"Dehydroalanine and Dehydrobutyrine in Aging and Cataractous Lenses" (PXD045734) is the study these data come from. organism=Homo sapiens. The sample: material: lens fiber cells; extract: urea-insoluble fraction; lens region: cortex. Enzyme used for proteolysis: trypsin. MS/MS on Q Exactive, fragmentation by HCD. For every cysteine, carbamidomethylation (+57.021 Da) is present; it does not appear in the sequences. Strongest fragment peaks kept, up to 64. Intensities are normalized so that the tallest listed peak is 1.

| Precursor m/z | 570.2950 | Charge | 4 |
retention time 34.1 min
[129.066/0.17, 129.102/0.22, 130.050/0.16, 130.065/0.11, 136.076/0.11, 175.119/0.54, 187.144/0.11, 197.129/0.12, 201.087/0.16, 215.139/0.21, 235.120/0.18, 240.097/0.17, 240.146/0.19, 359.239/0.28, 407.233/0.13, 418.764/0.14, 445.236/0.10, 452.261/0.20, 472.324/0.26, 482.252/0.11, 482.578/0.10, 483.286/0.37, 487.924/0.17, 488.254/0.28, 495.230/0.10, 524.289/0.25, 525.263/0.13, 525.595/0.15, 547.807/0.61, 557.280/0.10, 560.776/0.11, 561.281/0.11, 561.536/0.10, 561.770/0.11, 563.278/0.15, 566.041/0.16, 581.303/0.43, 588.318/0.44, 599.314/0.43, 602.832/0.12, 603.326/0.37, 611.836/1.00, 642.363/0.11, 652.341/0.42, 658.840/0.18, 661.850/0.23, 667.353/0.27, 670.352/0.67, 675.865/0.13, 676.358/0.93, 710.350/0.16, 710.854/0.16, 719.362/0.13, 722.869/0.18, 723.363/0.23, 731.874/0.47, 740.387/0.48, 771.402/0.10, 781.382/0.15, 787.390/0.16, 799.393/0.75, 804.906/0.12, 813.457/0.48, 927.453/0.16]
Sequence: EIRAEAEQQ[Deamidated]QQ[Deamidated]ERAHLLAR
Confidence: 0.90
Calculated monoisotopic mass: 2277.1462 Da
Error: +2.1 ppm
Protein's organism: Homo sapiens
Stretches of unproven order: E1-E5, R13-H15, L17-A18
Matched peaks: 175.12 (y_1); 201.09 (internal AE); 215.14 (a_2); 359.24 (y_3); 418.76 (y_7^2); 452.26 (b_4-H2O); 472.32 (y_4); 483.29 (y_8^2); 547.81 (y_9^2); 566.04 (parent-NH3^4); 581.30 (b_5-H2O); 599.31 (b_5); 602.83 (y_10-H2O^2); 603.33 (y_10-NH3^2); 611.84 (y_10^2); 652.34 (b_6-H2O); 667.35 (y_11-H2O^2); 670.35 (b_6); 676.36 (y_11^2); 731.87 (y_12-NH3^2); 740.39 (y_12^2); 771.40 (a_7); 781.38 (b_7-H2O); 799.39 (b_7); 804.91 (y_13^2); 927.45 (b_8)